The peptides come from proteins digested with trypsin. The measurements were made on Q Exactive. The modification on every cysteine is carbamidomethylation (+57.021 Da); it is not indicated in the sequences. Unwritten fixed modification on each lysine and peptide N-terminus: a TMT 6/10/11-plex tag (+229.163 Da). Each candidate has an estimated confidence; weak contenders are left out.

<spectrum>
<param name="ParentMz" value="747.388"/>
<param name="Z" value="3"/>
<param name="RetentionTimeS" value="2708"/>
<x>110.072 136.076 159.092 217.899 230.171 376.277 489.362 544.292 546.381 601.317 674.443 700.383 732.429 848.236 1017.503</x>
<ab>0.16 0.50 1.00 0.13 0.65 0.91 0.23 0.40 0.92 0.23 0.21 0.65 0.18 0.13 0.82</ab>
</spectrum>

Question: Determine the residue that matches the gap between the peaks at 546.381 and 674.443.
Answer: Difference 128.062, in line with glutamine (Q) (residue mass 128.059).

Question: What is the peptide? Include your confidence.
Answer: QADGVTTDWAYEQGIK [99%]

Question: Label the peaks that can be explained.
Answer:
- 159.09: imm. W
- 546.38: y3
- 376.28: y1
- 1017.50: b8
- 700.38: b5
- 230.17: intact tag
- 136.08: imm. Y
- 544.29: b3
- 601.32: b4
- 489.36: y2
- 674.44: y4

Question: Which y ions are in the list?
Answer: y1, y2, y3 and y4.

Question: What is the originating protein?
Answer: Carboxypeptidase A1 (cpa1, Q4VBJ2), residues 358 to 373.

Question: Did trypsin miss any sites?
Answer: No missed sites.